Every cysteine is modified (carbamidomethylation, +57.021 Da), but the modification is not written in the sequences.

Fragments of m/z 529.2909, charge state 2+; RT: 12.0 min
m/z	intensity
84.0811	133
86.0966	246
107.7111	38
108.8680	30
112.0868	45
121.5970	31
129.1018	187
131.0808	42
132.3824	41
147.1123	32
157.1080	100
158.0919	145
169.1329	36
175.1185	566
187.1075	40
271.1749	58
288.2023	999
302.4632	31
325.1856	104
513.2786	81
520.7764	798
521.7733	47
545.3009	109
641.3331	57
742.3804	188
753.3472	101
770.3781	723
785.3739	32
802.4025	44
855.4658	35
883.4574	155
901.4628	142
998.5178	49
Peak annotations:
- 175.1185: y1 +R
- 288.2023: y2 +L
- 545.3009: y4 +QE
- 802.4025: y6 +QE
- 901.4628: y7 +V
- 513.2786: b4
- 641.3331: b5 +Q
- 770.3781: b6 +E
- 883.4574: b7 +L
- 157.1080: y1-H2O
- 158.0919: y1-NH3
- 271.1749: y2-NH3
- 785.3739: y6-NH3
- 753.3472: b6-NH3
- 742.3804: a6
- 855.4658: a7
- 520.7764: precursor-NH3++
- 86.0966: immonium L/I
- 112.0868: immonium R-NH3
Proposed sequence: RVQEQELR (prob. 99%)
Elemental formula: C43H76N16O15
Error: -0.3 ppm
Matched intensity: 85%
Bond coverage: 6 of 7
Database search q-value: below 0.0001
Source protein: Eukaryotic translation initiation factor 3 subunit H (100120190, A0A7M7LLN4)
Location: 9-16
Organism: Nasonia vitripennis
Neutral mass: 1056.567 Da
Order not fixed by the main ion series: Q3-E4

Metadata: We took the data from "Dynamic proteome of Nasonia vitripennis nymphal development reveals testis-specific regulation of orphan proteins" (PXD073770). Organism of origin: Nasonia vitripennis. The proteins were cleaved with trypsin. The experiment used Q Exactive HF as its mass spectrometer.